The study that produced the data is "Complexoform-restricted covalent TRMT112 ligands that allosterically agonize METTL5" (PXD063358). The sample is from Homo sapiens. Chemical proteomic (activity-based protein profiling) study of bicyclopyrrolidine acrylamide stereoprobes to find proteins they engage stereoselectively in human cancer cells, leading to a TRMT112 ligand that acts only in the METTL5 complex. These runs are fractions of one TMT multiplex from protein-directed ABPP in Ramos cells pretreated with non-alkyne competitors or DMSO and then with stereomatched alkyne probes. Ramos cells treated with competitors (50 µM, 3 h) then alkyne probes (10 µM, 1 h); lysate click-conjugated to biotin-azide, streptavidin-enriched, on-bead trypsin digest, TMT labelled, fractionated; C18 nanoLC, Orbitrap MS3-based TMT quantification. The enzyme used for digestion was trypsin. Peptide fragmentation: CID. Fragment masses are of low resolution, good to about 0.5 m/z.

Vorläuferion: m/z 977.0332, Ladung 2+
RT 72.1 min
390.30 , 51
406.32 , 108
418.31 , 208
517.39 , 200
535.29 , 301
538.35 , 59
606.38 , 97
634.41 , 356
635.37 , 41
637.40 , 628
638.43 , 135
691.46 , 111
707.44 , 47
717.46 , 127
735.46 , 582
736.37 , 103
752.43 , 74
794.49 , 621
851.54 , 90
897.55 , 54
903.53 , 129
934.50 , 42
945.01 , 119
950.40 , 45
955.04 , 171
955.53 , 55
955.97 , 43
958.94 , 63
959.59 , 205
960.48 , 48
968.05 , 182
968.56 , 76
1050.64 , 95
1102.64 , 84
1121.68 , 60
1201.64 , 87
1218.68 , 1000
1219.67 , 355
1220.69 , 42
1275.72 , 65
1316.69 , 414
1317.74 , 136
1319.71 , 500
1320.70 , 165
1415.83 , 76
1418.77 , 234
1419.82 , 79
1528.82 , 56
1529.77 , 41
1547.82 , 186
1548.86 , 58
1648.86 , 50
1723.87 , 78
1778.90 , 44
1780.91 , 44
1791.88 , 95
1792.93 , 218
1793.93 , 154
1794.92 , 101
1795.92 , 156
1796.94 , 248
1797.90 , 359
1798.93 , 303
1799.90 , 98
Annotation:
m/z 538.35: y4+
m/z 637.40: y5+ +V
m/z 752.43: y6+ +D
m/z 851.54: y7+ +V
m/z 1050.64: y9+ +AQ
m/z 1121.68: y10+ +A
m/z 1218.68: y11+ +P
m/z 1319.71: y12+ +T
m/z 1418.77: y13+ +V
m/z 1547.82: y14+ +E
m/z 406.32: b1+ +[TMTpro]-T
m/z 535.29: b2+ +E
m/z 634.41: b3+ +V
m/z 735.46: b4+ +T
m/z 903.53: b6+ +PA
m/z 1102.64: b8+ +AQ
m/z 1316.69: b10+ +VD
m/z 1415.83: b11+ +V
m/z 1528.82: b12+ +L
m/z 1778.90: b14+ +YS
m/z 517.39: b2-H2O+
m/z 717.46: b4-H2O+
m/z 606.38: a3+
m/z 707.44: a4+
m/z 1201.64: b9+ or y11-NH3+
m/z 968.05: prec-H2O++
m/z 635.37: b3+ 13C
m/z 638.43: y5+ 13C
m/z 736.37: b4+ 13C
m/z 1219.67: y11+ 13C
m/z 1317.74: b10+ 13C
m/z 1320.70: y12+ 13C
m/z 1419.82: y13+ 13C
m/z 1548.86: y14+ 13C
Likeliest peptide: [TMTpro]-TEVTPAAQVDVLYSR [99%]
Formula: C80[13C]7H142N20[15N]2O28
Precursor error: -1.1 ppm
Share of listed intensity explained: 63%
Bonds covered: 12 of 14
Protein match: Lck-interacting transmembrane adapter 1 (LIME1, Q9H400)
Location: 188-202
Protein's organism: Homo sapiens